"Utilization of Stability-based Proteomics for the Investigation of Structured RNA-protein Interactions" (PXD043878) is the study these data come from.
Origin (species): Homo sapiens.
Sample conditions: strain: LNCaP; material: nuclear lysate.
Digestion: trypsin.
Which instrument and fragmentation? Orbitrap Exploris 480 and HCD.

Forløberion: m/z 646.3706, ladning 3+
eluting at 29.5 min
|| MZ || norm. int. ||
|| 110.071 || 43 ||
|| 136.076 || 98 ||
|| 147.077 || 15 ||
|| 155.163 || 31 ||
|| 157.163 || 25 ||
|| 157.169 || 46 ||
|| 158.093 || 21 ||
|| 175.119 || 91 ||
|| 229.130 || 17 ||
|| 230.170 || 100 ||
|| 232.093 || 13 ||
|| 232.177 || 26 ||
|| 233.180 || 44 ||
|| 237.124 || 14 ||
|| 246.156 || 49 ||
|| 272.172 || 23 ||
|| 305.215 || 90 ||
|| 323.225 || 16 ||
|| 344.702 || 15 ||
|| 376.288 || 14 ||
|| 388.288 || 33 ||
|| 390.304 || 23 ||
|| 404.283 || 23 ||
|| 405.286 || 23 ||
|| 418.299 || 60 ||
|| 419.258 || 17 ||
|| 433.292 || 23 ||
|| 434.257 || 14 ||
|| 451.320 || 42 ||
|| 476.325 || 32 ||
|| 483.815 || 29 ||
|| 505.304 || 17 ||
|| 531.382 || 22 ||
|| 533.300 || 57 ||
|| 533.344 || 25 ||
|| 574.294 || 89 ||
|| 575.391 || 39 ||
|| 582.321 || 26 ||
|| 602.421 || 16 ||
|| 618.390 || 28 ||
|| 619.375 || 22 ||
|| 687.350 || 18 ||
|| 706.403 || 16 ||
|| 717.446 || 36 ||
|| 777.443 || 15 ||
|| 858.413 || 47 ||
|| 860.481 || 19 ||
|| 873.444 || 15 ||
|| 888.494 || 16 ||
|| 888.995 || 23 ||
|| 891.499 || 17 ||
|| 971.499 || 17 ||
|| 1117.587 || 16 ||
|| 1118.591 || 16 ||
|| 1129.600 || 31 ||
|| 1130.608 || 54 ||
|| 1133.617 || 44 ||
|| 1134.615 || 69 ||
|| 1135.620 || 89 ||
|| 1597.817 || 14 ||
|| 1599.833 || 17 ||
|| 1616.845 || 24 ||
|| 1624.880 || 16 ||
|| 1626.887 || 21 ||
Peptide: [+304.2071]-K[+304.2071]QTIGNSC[+45.9877]K[+304.2071]
Estimated probability: 90%
Lower-ranked matches: none
PTMs: a TMTpro tag on the N-terminus, a TMTpro tag on K1, methylthio (MMTS) blocking on C8 and a TMTpro tag on K9 | Monoisotopic mass: 1936.1056 Da | Precursor mass error: -8.0 ppm | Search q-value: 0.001 | Organism: Homo sapiens | Residues whose order the peaks leave open: K1-Q2, G5-N6, S7-C8
Ion assignments:
mz,ion
305.215,intact tag
858.413,y5
451.320,y1
483.815,b3^2+
433.292,b2^2+
687.350,y3
971.499,y6